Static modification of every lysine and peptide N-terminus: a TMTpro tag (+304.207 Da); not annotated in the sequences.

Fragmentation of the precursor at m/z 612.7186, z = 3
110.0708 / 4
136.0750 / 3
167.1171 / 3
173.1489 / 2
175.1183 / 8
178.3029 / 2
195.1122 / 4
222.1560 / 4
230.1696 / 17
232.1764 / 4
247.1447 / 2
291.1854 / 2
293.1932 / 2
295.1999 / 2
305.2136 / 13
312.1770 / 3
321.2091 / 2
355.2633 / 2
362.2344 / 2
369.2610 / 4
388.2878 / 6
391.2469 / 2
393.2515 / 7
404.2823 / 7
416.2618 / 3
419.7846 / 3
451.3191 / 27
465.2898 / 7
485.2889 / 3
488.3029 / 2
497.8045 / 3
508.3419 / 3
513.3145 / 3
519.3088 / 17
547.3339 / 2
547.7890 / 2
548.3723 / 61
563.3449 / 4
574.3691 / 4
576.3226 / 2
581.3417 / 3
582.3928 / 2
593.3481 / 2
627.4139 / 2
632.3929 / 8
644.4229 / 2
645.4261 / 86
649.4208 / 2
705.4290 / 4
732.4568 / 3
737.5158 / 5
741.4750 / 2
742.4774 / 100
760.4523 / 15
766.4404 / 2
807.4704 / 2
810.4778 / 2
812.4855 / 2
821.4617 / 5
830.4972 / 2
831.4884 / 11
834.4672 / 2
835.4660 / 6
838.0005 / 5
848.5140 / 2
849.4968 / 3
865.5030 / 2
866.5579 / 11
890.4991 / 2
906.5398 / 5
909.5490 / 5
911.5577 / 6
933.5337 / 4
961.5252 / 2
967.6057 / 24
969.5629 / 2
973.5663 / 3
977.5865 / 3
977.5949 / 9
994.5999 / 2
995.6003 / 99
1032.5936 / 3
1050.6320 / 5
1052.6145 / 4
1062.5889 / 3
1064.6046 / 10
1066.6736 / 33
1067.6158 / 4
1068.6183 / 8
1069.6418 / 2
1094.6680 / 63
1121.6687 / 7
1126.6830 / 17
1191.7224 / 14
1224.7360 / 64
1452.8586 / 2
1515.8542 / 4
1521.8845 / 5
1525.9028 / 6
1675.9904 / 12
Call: KEEVPPPK, near certain, 99%
Modified residues: only the fixed ones | Formula: C66[13C]21H145N13[15N]6O22 | Mass error: +0.1 ppm | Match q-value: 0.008 | Protein's organism: Mus musculus | Order not shown by the fragments: none
Assigned peaks: internal PP-CO at 167.1171; internal PP at 195.1122; tag ion at 305.2136; b1++ at 369.2610; y1 at 451.3191; y2 at 548.3723; y3-H2O at 627.4139; y3 at 645.4261; b1 at 737.5158; y4 at 742.4774; b2 at 866.5579; a3 at 967.6057; b3-H2O at 977.5949; b3 at 995.6003; a4 at 1066.6736; b4 at 1094.6680; b5 at 1191.7224

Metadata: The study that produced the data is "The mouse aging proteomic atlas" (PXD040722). Sample species: Mus musculus. The sample: strain: C57BL/6J; genotype: wild type; mixed in run: ages 6, 15, 24 and 30 months. Proteolysis was carried out with trypsin. Spectra were acquired on Orbitrap Fusion Lumos.